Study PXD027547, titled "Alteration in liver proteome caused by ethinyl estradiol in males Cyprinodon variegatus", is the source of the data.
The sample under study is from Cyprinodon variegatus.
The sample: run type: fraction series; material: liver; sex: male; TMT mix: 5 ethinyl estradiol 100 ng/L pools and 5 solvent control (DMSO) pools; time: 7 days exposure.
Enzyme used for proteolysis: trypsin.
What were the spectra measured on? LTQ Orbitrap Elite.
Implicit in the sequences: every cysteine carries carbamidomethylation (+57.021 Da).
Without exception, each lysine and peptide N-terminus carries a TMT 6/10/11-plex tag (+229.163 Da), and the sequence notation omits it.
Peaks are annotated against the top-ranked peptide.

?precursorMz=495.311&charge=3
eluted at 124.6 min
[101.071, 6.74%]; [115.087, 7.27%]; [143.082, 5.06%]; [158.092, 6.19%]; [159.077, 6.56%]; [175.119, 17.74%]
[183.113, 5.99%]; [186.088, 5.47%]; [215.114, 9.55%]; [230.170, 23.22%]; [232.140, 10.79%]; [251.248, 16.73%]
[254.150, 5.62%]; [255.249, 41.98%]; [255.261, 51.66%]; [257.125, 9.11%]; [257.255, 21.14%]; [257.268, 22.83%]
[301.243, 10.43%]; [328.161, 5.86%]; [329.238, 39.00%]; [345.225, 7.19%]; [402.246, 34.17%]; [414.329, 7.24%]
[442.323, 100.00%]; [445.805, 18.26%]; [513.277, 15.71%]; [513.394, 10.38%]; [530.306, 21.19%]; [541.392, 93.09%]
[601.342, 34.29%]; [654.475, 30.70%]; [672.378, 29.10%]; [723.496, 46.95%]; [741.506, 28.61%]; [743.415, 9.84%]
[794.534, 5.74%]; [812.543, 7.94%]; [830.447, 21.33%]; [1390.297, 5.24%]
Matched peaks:
b_2	442.323
b_3	541.392
b_5-H2O	723.496
b_1	329.238
y_6	601.342
y_4	402.246
b_4	654.475
y_7	672.378
b_5	741.506
whole tag	230.170
y_9	830.447
y_5	530.306
y_1	175.119
y_5-NH3	513.277
y_2	232.140
a_1	301.243
a_3	513.394
y_8	743.415
y_2-NH3	215.114
internal AQG	257.125
b_6	812.543
internal AA-CO	115.087
a_2	414.329
y_3	345.225
immonium Q	101.071
internal SA	159.077
y_1-NH3	158.092
internal AAQG	328.161
b_6-H2O	794.534
internal QG	186.088
internal AA	143.082
Plausible peptides:
1) VIVLSAAAQGIGR 99%
Formula: C63[13C]4H119N18[15N]O18 | Bonds covered: 12 of 12